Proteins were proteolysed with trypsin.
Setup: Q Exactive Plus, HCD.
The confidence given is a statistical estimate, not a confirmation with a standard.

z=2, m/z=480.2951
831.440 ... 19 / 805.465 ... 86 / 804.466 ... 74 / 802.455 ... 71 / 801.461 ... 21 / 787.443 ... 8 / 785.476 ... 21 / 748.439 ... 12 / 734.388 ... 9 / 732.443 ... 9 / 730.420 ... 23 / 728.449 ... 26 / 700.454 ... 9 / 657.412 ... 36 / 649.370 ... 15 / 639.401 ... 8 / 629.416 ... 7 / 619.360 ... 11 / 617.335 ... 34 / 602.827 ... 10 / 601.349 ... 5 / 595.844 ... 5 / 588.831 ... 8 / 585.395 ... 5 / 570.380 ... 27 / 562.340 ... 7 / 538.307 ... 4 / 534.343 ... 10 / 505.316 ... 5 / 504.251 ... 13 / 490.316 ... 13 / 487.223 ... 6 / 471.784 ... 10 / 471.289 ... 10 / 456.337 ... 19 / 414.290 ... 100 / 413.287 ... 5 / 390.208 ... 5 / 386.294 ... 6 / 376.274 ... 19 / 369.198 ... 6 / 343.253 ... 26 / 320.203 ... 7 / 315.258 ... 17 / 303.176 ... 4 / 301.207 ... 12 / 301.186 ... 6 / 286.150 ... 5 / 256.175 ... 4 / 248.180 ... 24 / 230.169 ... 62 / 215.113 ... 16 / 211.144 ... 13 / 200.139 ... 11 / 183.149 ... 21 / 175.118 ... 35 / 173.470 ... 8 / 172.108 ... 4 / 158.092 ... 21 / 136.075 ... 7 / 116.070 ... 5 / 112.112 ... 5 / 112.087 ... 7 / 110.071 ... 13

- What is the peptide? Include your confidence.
  [TMT6plex]-LLNSAGR [0.99]

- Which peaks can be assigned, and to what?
  112.087,immonium R-NH3
158.092,y1-NH3
175.118,y1
215.113,y2-NH3
230.169,cleaved tag
286.150,y3-NH3
303.176,y3
315.258,a1
343.253,b1
390.208,y4
456.337,b2
471.289,parent-H2O²⁺
471.784,parent-NH3²⁺
487.223,y5-NH3
504.251,y5
570.380,b3
617.335,y6
629.416,a4
639.401,b4-H2O
657.412,b4
700.454,a5
728.449,b5
785.476,b6